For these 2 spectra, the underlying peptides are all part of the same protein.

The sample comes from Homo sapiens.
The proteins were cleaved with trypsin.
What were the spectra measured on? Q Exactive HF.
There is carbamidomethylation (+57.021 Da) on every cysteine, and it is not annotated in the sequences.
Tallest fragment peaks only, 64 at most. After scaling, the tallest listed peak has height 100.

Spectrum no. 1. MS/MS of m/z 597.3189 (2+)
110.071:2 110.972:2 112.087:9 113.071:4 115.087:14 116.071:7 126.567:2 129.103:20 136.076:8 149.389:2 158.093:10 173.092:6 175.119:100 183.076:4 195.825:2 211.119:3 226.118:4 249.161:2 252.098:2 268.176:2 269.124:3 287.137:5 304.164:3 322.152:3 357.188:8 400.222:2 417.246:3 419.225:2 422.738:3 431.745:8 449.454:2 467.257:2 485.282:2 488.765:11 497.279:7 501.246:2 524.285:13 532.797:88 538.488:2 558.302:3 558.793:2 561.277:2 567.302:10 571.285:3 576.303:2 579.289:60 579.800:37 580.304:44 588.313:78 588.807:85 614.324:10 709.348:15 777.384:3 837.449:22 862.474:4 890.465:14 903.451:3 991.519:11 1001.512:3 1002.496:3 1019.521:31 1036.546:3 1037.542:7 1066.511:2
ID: EARKEYLER
Match probability: 99%
Assigned peaks: 175.119 -> y(1) +R, 304.164 -> y(2) +E, 417.246 -> y(3) +L, 580.304 -> y(4) +Y, 709.348 -> y(5) +E, 837.449 -> y(6) +K, 419.225 -> y(6)(2+), 497.279 -> y(7)(2+) +R, 532.797 -> y(8)(2+) +A, 357.188 -> b(3) +EAR, 485.282 -> b(4) +K, 614.324 -> b(5) +E, 777.384 -> b(6) +Y, 890.465 -> b(7) +L, 1019.521 -> b(8) +E, 158.093 -> y(1)-NH3, 287.137 -> y(2)-NH3, 400.222 -> y(3)-NH3, 488.765 -> y(7)-NH3(2+), 524.285 -> y(8)-NH3(2+), 183.076 -> b(2)-H2O, 1001.512 -> b(8)-H2O, 1002.496 -> b(8)-NH3, 173.092 -> a(2), 862.474 -> a(7), 991.519 -> a(8), 588.313 -> prec-H2O(2+), 588.807 -> prec-NH3(2+), 112.087 -> imm R-NH3, 136.076 -> imm Y

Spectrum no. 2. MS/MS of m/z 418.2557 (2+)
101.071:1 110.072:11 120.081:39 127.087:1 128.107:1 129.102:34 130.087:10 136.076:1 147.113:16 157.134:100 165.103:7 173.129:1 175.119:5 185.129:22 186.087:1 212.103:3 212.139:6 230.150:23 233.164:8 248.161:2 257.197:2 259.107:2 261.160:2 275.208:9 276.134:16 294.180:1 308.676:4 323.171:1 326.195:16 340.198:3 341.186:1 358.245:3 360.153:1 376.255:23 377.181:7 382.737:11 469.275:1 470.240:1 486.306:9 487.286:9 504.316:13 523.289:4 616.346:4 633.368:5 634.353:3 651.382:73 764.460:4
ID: ALFQTKK
Match probability: 99%
Assigned peaks: 147.113 -> y(1) +K, 275.208 -> y(2) +K, 376.255 -> y(3) +T, 504.316 -> y(4) +Q, 651.382 -> y(5) +F, 326.195 -> y(5)(2+), 764.460 -> y(6) +L, 382.737 -> y(6)(2+), 185.129 -> b(2) +AL, 129.102 -> y(1)-H2O, 130.087 -> y(1)-NH3, 257.197 -> y(2)-H2O, 358.245 -> y(3)-H2O, 486.306 -> y(4)-H2O, 487.286 -> y(4)-NH3, 633.368 -> y(5)-H2O, 634.353 -> y(5)-NH3, 157.134 -> a(2), 212.139 -> internal TK-H2O, 230.150 -> internal TK, 233.164 -> internal LF-CO, 261.160 -> internal LF, 276.134 -> internal FQ, 377.181 -> internal FQT, 101.071 -> imm Q, 120.081 -> imm F

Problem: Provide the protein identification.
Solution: Thiosulfate sulfurtransferase (TST, Q16762).

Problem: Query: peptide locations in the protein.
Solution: EARKEYLER (43-51), ALFQTKK (231-237).

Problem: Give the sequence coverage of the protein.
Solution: 5% of the sequence (16 out of 297 residues).